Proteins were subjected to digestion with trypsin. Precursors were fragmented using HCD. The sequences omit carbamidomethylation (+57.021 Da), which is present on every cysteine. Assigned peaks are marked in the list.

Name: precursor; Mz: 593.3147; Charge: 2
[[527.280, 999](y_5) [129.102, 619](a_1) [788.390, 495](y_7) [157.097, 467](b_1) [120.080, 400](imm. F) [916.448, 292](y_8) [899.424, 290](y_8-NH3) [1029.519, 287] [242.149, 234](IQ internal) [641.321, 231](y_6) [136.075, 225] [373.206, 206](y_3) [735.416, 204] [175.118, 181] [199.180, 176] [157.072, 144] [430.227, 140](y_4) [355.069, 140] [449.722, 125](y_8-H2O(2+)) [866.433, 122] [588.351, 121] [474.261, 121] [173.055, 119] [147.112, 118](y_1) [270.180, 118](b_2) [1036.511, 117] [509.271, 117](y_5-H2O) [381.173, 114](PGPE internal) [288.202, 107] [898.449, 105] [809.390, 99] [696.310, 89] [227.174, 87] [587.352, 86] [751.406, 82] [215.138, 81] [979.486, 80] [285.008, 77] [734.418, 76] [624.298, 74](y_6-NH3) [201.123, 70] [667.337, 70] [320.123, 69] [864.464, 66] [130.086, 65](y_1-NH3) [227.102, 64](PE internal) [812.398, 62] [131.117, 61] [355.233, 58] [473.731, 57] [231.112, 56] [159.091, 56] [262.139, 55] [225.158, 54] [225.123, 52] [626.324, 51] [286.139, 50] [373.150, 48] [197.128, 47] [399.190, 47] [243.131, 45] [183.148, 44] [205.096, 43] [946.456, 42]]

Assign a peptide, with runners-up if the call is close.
{"(carb)-IIQFNPGPEK": "99%"}